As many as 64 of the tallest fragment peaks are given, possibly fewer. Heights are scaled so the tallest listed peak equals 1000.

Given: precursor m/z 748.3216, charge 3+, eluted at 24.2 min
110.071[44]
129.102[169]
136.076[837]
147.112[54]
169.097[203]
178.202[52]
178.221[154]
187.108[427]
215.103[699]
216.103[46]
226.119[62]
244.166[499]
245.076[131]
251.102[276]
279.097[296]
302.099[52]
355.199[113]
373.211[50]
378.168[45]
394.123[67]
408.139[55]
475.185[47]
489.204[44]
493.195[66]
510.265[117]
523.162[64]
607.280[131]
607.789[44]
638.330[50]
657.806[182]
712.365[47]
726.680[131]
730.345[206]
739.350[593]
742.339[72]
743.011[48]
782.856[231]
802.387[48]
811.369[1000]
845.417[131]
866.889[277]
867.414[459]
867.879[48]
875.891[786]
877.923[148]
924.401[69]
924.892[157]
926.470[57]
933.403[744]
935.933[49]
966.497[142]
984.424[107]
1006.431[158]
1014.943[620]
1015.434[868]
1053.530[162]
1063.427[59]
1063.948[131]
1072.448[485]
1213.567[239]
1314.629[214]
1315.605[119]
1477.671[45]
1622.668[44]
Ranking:
- DVYDEGSYTC(cam)SVQTQHEPK | 0.99
Calculated mass: 2241.9484 Da
Precursor mass error: -2.4 ppm
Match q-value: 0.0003
Precursor neutral mass: 2241.943 Da
Stretches of unproven order: D1-V2, Q13-T14
Peak annotations: imm H at 110.071 | y1-H2O at 129.102 | imm Y at 136.076 | y1 at 147.112 | y3++ at 187.108 | b2 at 215.103 | b2 iso1 at 216.103 | y2 at 244.166 | internal DE at 245.076 | internal SY at 251.102 | internal YD at 279.097 | internal DEG at 302.099 | y3-H2O at 355.199 | y3 at 373.211 | b3 at 378.168 | internal YDE at 408.139 | b4-H2O at 475.185 | b4 at 493.195 | y4 at 510.265 | y10++ at 607.280 | y10++ iso1 at 607.789 | y5 at 638.330 | y11++ at 657.806 | y12-H2O++ at 730.345 | prec-H2O+++ at 742.339 | y13++ at 782.856 | y14++ at 811.369 | y15-H2O++ at 866.889 | y7 at 867.414 | y15++ at 875.891 | y16-H2O++ at 924.401 | y16-NH3++ at 924.892 | y16++ at 933.403 | y8 at 966.497 | y17-NH3++ at 1006.431 | y17++ at 1014.943 | y17++ iso1 at 1015.434 | y9 at 1053.530 | y10 at 1213.567 | y11 at 1314.629 | y12 at 1477.671

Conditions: Sample conditions: run type: standard; material: synthetic tryptic peptide pool. Fragmentation by HCD; spectra measured on Orbitrap Fusion ETD. Source: synthetic peptides.